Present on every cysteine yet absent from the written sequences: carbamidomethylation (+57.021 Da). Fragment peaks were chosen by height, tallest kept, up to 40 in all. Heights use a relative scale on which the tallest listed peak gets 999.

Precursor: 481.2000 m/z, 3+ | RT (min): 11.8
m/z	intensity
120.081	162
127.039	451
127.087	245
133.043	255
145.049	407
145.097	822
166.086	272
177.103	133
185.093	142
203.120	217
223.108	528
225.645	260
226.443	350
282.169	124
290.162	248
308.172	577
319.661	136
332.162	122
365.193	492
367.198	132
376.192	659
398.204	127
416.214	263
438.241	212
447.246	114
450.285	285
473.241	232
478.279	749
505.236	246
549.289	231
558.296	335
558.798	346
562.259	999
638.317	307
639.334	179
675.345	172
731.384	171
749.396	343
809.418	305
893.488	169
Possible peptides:
* MVDCTCLGEGSGR (0.90)
Mass error: -1.0 ppm
Bonds covered: 4 of 12
Protein match: Fibronectin (FN1, P02751)
Measured neutral mass: 1440.578 Da
Order taken from the database: M1-C6, G10-R13
What each peak is: 376.192 (y4); 505.236 (y5 +E); 562.259 (y6 +G); 675.345 (y7 +L); 203.120 (a2); 133.043 (imm(C(cam)))

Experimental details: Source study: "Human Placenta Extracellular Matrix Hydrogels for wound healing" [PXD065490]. The origin of the sample is Homo sapiens. Conditions of this sample: material: decellularized placental extracellular matrix. Protease for the digest: trypsin. The mass spectrometer used for acquisition was Orbitrap Exploris 480.